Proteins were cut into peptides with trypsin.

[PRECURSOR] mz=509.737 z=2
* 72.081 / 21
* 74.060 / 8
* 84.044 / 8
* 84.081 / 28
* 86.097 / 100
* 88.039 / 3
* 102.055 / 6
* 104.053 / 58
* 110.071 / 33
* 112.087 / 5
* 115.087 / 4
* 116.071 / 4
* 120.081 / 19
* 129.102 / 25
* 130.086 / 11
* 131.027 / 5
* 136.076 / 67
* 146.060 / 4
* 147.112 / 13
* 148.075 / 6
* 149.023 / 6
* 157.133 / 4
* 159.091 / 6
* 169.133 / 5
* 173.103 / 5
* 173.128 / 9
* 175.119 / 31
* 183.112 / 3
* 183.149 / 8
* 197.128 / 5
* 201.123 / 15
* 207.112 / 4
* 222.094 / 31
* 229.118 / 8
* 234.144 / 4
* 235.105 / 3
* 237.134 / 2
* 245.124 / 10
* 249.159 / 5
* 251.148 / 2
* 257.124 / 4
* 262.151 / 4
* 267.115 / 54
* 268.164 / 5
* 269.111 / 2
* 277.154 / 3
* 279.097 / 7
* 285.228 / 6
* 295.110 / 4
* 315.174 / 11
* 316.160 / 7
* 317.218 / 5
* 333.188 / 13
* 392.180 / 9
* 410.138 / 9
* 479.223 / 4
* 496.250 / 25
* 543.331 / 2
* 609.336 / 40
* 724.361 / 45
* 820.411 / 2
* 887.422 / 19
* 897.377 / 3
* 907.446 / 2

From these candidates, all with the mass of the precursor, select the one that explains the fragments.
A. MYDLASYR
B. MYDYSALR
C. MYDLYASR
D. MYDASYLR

Option C. Tally of matched b and y ions: 7 for A, 6 for B, 9 for C and 6 for D.

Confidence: secure
Explained peaks:
  175.119 y1+ +R
  262.151 y2+ +S
  333.188 y3+ +A
  496.250 y4+ +Y
  609.336 y5+ +L
  724.361 y6+ +D
  887.422 y7+ +Y
  295.110 b2+ +MY
  410.138 b3+ +D
  245.124 y2-NH3+
  315.174 y3-H2O+
  316.160 y3-NH3+
  479.223 y4-NH3+
  267.115 a2+
  201.123 internal DL-CO
  229.118 internal DL
  249.159 internal LY-CO
  277.154 internal LY
  279.097 internal YD
  392.180 internal YDL
  86.097 imm(L/I)
  88.039 imm(D)
  104.053 imm(M)
  112.087 imm(R-NH3)
  136.076 imm(Y)